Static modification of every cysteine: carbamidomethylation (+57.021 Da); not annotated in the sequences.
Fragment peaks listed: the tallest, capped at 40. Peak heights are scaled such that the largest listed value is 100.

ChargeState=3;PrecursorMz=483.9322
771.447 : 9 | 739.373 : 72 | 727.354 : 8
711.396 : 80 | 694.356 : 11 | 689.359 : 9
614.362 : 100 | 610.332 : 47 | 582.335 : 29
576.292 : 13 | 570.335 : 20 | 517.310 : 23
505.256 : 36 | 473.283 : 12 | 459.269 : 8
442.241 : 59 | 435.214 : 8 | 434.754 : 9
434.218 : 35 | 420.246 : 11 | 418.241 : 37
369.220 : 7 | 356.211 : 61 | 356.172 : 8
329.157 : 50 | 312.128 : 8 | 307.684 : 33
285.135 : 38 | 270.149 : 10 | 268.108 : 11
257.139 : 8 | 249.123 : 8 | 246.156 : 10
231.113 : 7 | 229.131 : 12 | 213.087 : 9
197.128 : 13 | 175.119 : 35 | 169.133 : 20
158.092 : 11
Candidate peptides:
#1 RGDLPAEPPVTAAR, probability 99%
Mass error: +0.8 ppm | Share of listed intensity explained: 63% | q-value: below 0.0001 | Protein: DNA translocase FtsK (SPO3416, Q5LMZ6) | Observed mass: 1448.775 Da | Order not shown by the fragments: R1-D3, T11-A12
What each peak is:
771.447 : 9 (?) | 739.373 : 72 (b7) | 727.354 : 8 (?)
711.396 : 80 (?) | 694.356 : 11 (?) | 689.359 : 9 (?)
614.362 : 100 (y6) | 610.332 : 47 (b6) | 582.335 : 29 (a6)
576.292 : 13 (?) | 570.335 : 20 (?) | 517.310 : 23 (y5)
505.256 : 36 (?) | 473.283 : 12 (?) | 459.269 : 8 (?)
442.241 : 59 (b4) | 435.214 : 8 (?) | 434.754 : 9 (?)
434.218 : 35 (?) | 420.246 : 11 (?) | 418.241 : 37 (y4)
369.220 : 7 (?) | 356.211 : 61 (y7++) | 356.172 : 8 (?)
329.157 : 50 (b3) | 312.128 : 8 (b3-NH3) | 307.684 : 33 (y6++)
285.135 : 38 (?) | 270.149 : 10 (b5++) | 268.108 : 11 (?)
257.139 : 8 (?) | 249.123 : 8 (?) | 246.156 : 10 (y2)
231.113 : 7 (?) | 229.131 : 12 (y2-NH3) | 213.087 : 9 (?)
197.128 : 13 (int(PV)) | 175.119 : 35 (y1) | 169.133 : 20 (int(PV-CO))
158.092 : 11 (y1-NH3)
Looks chimeric with: FHASETKNDPDLAAGMAR (4+), giving b2 285.135, b3 356.172, y4 434.218, y5 505.256, y6 576.292

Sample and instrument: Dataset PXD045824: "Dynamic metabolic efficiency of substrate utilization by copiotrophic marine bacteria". Species listed for the study: Alteromonas macleodii and Ruegeria pomeroyi DSS-3. The sample: strain: DSS-3; material: cells; medium: glucose + acetate. The protease here was trypsin. Measurements were performed with Orbitrap Fusion as the instrument.